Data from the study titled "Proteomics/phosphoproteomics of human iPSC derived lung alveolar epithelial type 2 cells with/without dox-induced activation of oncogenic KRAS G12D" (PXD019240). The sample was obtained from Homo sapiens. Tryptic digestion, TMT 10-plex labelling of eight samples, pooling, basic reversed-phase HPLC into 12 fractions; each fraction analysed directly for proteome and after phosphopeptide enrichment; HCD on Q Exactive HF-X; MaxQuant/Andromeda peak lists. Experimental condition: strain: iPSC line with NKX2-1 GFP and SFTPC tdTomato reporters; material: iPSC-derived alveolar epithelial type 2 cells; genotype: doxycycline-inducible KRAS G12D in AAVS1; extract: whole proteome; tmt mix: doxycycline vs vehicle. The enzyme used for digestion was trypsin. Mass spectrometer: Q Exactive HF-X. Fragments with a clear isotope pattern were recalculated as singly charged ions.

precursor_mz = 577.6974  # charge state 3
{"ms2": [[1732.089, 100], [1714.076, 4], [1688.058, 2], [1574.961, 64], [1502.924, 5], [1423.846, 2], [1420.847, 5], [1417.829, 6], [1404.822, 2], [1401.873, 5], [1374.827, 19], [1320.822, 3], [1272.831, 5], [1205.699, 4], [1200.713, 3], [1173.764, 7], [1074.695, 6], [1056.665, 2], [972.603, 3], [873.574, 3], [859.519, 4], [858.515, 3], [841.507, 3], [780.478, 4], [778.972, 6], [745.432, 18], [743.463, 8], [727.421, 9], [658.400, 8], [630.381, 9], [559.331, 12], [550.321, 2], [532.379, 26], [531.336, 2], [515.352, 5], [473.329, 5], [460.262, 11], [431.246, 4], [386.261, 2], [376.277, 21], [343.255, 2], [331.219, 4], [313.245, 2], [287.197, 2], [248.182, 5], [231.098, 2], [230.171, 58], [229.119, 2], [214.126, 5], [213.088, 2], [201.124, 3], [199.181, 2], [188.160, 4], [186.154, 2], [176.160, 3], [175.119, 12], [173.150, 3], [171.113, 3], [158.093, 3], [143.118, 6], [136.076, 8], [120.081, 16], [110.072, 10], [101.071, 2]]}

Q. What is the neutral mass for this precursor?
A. A neutral mass of 1730.070 Da follows from (m/z − 1.00728) × 3.

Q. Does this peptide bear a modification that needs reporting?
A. Yes, the following: a TMT 6/10/11-plex tag on the N-terminus and a TMT 6/10/11-plex tag on K11.

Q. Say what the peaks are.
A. 376.277 (y1), 532.379 (y2), 873.574 (y5), 331.219 (b1), 460.262 (b2), 559.331 (b3), 658.400 (b4), 745.432 (b5), 858.515 (b6), 515.352 (y2-17), 630.381 (y3-17), 743.463 (y4-17), 1056.665 (y7-17), 727.421 (b5-18), 531.336 (a3), 230.171 (tag ion)

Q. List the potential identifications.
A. [+229.1629]-TEVVSLLLDRK[+229.1629]
Match confidence: very strong